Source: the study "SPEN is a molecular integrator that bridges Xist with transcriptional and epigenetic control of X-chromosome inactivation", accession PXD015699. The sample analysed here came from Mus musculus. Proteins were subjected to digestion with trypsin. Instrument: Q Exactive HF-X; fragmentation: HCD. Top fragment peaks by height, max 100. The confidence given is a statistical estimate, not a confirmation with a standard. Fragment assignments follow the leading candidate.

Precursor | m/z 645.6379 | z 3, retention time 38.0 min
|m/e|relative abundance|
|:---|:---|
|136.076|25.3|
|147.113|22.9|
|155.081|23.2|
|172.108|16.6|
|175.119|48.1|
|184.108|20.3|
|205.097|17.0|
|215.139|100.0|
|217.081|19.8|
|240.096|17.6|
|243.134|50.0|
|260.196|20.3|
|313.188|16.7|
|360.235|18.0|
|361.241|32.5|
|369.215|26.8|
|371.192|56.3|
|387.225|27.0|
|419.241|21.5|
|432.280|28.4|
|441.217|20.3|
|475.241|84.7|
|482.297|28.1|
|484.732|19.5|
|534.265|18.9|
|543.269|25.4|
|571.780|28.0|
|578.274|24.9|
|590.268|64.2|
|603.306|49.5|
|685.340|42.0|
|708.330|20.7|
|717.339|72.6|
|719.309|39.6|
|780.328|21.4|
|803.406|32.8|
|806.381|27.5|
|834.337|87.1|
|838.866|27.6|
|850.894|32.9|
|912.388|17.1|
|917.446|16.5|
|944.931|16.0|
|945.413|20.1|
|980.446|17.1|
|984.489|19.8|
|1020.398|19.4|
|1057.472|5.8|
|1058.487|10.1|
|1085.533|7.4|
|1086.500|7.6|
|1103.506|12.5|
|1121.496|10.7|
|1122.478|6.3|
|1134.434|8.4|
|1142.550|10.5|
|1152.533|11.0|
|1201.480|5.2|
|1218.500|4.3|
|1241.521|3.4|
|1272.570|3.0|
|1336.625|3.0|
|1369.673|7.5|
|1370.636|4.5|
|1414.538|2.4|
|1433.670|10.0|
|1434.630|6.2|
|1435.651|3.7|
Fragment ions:
147.11: y1+ +K
441.22: y3+ +FM[+15.9949]
578.27: y4+ +H
806.38: y6+ +VE
1121.50: y9+ +EDA
1336.63: y11+ +SK
1433.67: y12+ +P
717.34: y12++
243.13: b2+ +LE
371.19: b3+ +Q
1058.49: b9+
1369.67: y12-CH4SO+
685.34: y12-CH4SO++
708.33: y12-H2O++
215.14: a2+
313.19: internal PSK
Top hit: LEQMPSKEDAVEHFM[+15.9949]K
Match confidence: very high, 99%
PTMs: oxidation on M15 | Calculated monoisotopic mass: 1933.8914 Da | Precursor error: +0.3 ppm | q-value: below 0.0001 | Protein match: Poly [ADP-ribose] polymerase (Parp1, Q921K2) | Location: 601-616 | Organism: Mus musculus | Residues whose order the peaks leave open: L1-E2, S6-K7, E8-D9, V11-E12, F14-M15
Probably mixed in: IFREEQNGEDEDGGWR [z=3] - y1+ 175.12, y4+ 475.24, y5+ 590.27, y6+ 719.31, b6+ 803.41, y7+ 834.34, b7+ 917.45, y9+ 1020.40, b9+ 1103.51